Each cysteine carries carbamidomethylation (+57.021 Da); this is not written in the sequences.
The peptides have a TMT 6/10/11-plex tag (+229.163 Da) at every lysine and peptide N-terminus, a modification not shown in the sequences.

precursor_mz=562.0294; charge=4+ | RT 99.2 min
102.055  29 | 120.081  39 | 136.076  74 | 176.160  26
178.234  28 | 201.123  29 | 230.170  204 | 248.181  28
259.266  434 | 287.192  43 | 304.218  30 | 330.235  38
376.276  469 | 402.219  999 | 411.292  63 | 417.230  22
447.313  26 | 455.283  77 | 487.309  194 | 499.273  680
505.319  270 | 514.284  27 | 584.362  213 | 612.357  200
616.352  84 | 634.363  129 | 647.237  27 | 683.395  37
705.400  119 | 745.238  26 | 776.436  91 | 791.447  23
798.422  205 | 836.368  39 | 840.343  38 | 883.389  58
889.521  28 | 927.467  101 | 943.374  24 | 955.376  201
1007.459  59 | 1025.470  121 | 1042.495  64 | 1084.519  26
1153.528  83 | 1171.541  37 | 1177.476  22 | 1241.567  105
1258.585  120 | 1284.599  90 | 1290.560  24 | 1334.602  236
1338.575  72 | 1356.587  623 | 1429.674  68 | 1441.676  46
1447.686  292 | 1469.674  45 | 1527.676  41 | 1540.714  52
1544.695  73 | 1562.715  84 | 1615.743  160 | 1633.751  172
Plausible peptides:
1) GDPIADLYEDIAAEEK with a calcium ion in place of two protons (+37.947 Da); the site is not settled (highly likely, 90%)
Protein: Protein CotJC (cotJC, Q45538)
Ion assignments:
102.055  29 "E immonium" | 120.081  39 "?" | 136.076  74 "Y immonium" | 176.160  26 "?"
178.234  28 "?" | 201.123  29 "?" | 230.170  204 "intact tag" | 248.181  28 "?"
259.266  434 "?" | 287.192  43 "b1" | 304.218  30 "?" | 330.235  38 "?"
376.276  469 "y1" | 402.219  999 "b2" | 411.292  63 "?" | 417.230  22 "?"
447.313  26 "?" | 455.283  77 "?" | 487.309  194 "y2-H2O" | 499.273  680 "b3"
505.319  270 "y2" | 514.284  27 "?" | 584.362  213 "a4" | 612.357  200 "b4"
616.352  84 "y3-H2O" | 634.363  129 "y3" | 647.237  27 "?" | 683.395  37 "b5"
705.400  119 "y4" | 745.238  26 "?" | 776.436  91 "y5" | 791.447  23 "?"
798.422  205 "b6" | 836.368  39 "?" | 840.343  38 "?" | 883.389  58 "?"
889.521  28 "y6" | 927.467  101 "?" | 943.374  24 "?" | 955.376  201 "?"
1007.459  59 "?" | 1025.470  121 "?" | 1042.495  64 "?" | 1084.519  26 "?"
1153.528  83 "y8-H2O" | 1171.541  37 "y8" | 1177.476  22 "?" | 1241.567  105 "b9"
1258.585  120 "?" | 1284.599  90 "?" | 1290.560  24 "?" | 1334.602  236 "y9"
1338.575  72 "b10-H2O" | 1356.587  623 "b10" | 1429.674  68 "y10-H2O" | 1441.676  46 "a11"
1447.686  292 "y10" | 1469.674  45 "b11" | 1527.676  41 "?" | 1540.714  52 "b12"
1544.695  73 "y11-H2O" | 1562.715  84 "y11" | 1615.743  160 "y12-H2O" | 1633.751  172 "y12"

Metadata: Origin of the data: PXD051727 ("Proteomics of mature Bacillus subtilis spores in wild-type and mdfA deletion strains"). The analysed material came from Bacillus subtilis PY79. Experimental condition: strain: PY79; material: mature spores; extract: high pH reversed-phase peptide fraction; fraction: 1. Proteins were subjected to digestion with trypsin. Instrument: Orbitrap Fusion.